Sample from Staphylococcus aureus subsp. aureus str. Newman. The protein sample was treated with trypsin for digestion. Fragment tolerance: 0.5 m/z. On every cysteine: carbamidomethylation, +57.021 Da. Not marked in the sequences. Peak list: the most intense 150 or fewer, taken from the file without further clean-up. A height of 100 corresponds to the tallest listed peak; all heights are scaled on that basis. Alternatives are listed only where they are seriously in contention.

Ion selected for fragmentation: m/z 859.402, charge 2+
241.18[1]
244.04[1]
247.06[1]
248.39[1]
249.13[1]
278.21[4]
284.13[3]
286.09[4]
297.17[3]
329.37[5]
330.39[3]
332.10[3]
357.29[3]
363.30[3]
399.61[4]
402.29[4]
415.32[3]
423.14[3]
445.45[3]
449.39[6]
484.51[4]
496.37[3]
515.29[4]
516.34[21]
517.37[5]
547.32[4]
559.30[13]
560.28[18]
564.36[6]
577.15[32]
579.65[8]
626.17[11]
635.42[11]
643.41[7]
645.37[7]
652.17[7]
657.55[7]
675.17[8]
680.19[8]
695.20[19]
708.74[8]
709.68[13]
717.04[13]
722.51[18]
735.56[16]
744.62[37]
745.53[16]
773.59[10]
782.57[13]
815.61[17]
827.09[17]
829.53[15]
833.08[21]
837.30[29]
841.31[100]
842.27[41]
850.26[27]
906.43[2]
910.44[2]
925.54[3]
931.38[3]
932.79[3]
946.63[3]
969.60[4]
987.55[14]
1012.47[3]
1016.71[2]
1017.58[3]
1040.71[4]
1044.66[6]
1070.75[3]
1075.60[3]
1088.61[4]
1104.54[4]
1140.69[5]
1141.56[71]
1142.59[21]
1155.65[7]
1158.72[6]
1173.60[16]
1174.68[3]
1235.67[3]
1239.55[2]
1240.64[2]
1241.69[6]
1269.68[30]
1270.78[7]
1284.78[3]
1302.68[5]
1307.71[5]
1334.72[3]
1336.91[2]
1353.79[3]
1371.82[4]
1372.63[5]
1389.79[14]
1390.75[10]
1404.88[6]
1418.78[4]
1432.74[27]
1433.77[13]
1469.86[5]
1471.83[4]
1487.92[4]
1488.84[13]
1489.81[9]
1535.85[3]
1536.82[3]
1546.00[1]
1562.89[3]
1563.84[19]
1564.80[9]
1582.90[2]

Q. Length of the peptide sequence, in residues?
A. A total of 13 residues.

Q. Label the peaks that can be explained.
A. b9 (1141.56), y11 2+ (744.62), b10 (1269.68), p-H2O 2+ (850.26), b11 (1432.74), b9 isotope (1142.59), b12 (1563.84), y4-NH3 (560.28), y8 (1173.60), y10 (1389.79), y7 (987.55), b12 2+ (782.57), y11 (1488.84), b11 isotope (1433.77), y4-H2O (559.30), b11 2+ (717.04), b10 2+ (635.42), y10 isotope (1390.75), b12 isotope (1564.80), y11 isotope (1489.81), y8-H2O (1155.65), b10 isotope (1270.78), a10 (1241.69), y3 (449.39), y9 (1302.68), b3 (329.37), y10-NH3 (1372.63), y11-NH3 (1471.83), y7-H2O (969.60), y8 isotope (1174.68)

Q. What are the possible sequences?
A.
* TQVSEWER[Label:13C(6)15N(4)]DQYMK[Label:13C(6)15N(2)] [secure]